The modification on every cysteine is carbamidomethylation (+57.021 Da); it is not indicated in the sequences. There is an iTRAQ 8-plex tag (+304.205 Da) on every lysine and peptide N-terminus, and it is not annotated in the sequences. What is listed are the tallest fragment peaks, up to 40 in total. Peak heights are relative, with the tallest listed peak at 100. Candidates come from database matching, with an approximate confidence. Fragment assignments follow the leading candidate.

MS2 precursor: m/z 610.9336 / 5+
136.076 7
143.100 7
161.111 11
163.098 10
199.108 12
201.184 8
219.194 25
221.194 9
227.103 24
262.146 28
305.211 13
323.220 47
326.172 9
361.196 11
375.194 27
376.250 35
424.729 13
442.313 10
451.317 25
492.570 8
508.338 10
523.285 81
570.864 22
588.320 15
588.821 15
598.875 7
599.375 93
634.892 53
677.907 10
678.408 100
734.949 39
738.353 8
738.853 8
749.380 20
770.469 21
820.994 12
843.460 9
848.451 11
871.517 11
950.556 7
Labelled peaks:
- 451.317: y1
- 442.313: y2²⁺
- 570.864: y5²⁺
- 599.375: y6²⁺
- 634.892: y7²⁺
- 678.408: y8²⁺
- 734.949: y9²⁺
- 770.469: y10²⁺
- 820.994: y11²⁺
- 871.517: y12²⁺
- 950.556: y14²⁺
- 843.460: y20³⁺
- 376.250: b1
- 523.285: b2
- 749.380: b4
- 848.451: b5
- 199.108: internal PE-CO
- 227.103: internal PE
- 326.172: internal PEV
- 305.211: whole tag
Peptide matches:
1. AM[+15.9949]PEVSSESATTALSAGGAEKK | 0.99
PTMs: oxidation on M2 | Elemental formula: C108[13C]21H220N33[15N]3O45S | Share of listed intensity explained: 68% | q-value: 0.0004 | Protein: Carbonic anhydrase (CA, Q945G8) | Position in protein: 32-53 | Organism: Phaeodactylum tricornutum | Observed mass: 3049.632 Da | Order not fixed by the main ion series: P3-E4, S6-E8, S9-A10, G18-E20

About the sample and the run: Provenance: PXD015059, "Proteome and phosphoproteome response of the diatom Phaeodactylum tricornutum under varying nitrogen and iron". The sample comes from Phaeodactylum tricornutum. Experimental condition: material: cells. Peptides were generated by digestion with trypsin. Instrument | LTQ Orbitrap Velos.